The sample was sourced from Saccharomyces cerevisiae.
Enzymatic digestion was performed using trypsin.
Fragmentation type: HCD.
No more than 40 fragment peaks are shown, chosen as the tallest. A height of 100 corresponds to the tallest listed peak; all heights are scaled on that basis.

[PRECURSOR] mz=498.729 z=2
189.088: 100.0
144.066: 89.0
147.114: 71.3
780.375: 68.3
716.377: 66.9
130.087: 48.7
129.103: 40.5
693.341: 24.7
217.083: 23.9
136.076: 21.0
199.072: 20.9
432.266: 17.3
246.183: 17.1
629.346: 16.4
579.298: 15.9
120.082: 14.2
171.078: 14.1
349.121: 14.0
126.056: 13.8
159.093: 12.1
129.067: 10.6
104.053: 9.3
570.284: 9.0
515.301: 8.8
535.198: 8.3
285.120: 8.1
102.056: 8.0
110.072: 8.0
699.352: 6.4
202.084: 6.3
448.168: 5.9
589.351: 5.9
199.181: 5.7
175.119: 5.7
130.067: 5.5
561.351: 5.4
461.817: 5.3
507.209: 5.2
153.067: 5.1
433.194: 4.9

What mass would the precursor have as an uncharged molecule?
The calculation (m/z − 1.00728) × 2 returns 995.443 Da.

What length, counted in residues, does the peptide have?
Residue count: 8.

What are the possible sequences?
DTSNM[Oxidation]WVK
Confidence: 99%
Other contenders: n/a

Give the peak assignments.
imm M 104.053, y1-H2O 129.103, y1-NH3 130.087, y1 147.114, imm W 159.093, a2 189.088, b2-H2O 199.072, internal SN 202.084, b2 217.083, y2 246.183, internal SNM[Oxidation] 349.121, y3 432.266, internal M[Oxidation]WV 433.194, internal NM[Oxidation]W 448.168, y4-CH4SO 515.301, internal SNM[Oxidation]W 535.198, y4 579.298, y5-CH4SO 629.346, y5 693.341, y6-CH4SO 716.377, y6 780.375

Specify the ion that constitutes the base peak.
m/z 189.088 is identified as a2, representing the first 2 residues (DT), charge 1+, minus CO.

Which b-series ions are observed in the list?
b2.

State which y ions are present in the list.
y1, y2, y3, y4, y5 and y6.

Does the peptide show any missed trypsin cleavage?
None present.